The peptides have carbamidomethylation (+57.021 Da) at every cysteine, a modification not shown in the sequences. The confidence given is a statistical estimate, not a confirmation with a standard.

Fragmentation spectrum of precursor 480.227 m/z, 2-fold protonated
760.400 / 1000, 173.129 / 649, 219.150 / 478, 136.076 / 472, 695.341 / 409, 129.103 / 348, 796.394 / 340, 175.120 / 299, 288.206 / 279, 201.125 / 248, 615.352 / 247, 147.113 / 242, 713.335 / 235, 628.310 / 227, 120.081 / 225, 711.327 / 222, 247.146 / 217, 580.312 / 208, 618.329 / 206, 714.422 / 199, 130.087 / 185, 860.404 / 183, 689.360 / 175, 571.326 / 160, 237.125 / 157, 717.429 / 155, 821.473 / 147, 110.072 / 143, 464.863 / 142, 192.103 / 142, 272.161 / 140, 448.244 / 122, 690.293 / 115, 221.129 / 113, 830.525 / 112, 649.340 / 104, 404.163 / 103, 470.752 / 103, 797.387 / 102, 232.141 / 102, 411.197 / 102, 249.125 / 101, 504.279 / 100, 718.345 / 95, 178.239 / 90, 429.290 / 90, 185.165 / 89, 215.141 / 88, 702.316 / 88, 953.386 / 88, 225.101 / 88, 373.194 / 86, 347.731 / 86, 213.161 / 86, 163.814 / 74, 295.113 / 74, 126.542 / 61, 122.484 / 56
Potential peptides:
1) YTDYEIR	98%
Mods: none
Chemical formula: C43H62N10O15
Calculated mass: 958.4396 Da
Explained intensity: 20%
Backbone bonds with an ion: 5 of 6
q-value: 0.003
Source protein: Sorting nexin-3 (snx-3, Q9XW41)
Location: 46-52
Observed mass: 958.439 Da
Fragment matches:
760.400 / 1000 (unassigned), 173.129 / 649 (unassigned), 219.150 / 478 (unassigned), 136.076 / 472 (Imm-Y), 695.341 / 409 (y5), 129.103 / 348 (unassigned), 796.394 / 340 (y6), 175.120 / 299 (y1), 288.206 / 279 (y2), 201.125 / 248 (unassigned), 615.352 / 247 (unassigned), 147.113 / 242 (unassigned), 713.335 / 235 (unassigned), 628.310 / 227 (unassigned), 120.081 / 225 (unassigned), 711.327 / 222 (unassigned), 247.146 / 217 (unassigned), 580.312 / 208 (y4), 618.329 / 206 (unassigned), 714.422 / 199 (unassigned), 130.087 / 185 (unassigned), 860.404 / 183 (unassigned), 689.360 / 175 (unassigned), 571.326 / 160 (unassigned), 237.125 / 157 (a2), 717.429 / 155 (unassigned), 821.473 / 147 (unassigned), 110.072 / 143 (unassigned), 464.863 / 142 (unassigned), 192.103 / 142 (unassigned), 272.161 / 140 (unassigned), 448.244 / 122 (unassigned), 690.293 / 115 (unassigned), 221.129 / 113 (unassigned), 830.525 / 112 (unassigned), 649.340 / 104 (unassigned), 404.163 / 103 (unassigned), 470.752 / 103 (unassigned), 797.387 / 102 (unassigned), 232.141 / 102 (unassigned), 411.197 / 102 (unassigned), 249.125 / 101 (unassigned), 504.279 / 100 (unassigned), 718.345 / 95 (unassigned), 178.239 / 90 (unassigned), 429.290 / 90 (unassigned), 185.165 / 89 (unassigned), 215.141 / 88 (unassigned), 702.316 / 88 (unassigned), 953.386 / 88 (unassigned), 225.101 / 88 (unassigned), 373.194 / 86 (unassigned), 347.731 / 86 (unassigned), 213.161 / 86 (unassigned), 163.814 / 74 (unassigned), 295.113 / 74 (unassigned), 126.542 / 61 (unassigned), 122.484 / 56 (unassigned)
Likely also present: SIAANLESR [z=2] - b2 201.13, b3 272.16, y4 504.28, y5 618.33, y6 689.36, y7 760.40

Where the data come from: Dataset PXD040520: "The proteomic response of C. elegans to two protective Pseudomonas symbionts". Organism: Caenorhabditis elegans. Sample details: material: whole body; genotype: wild type; treatment: Pseudomonas lurida MYb11; time: 12 h post L4 (young adult); medium: peptone-free medium plates. Proteolysis: trypsin. Spectra from Orbitrap Fusion Lumos, fragmentation method HCD.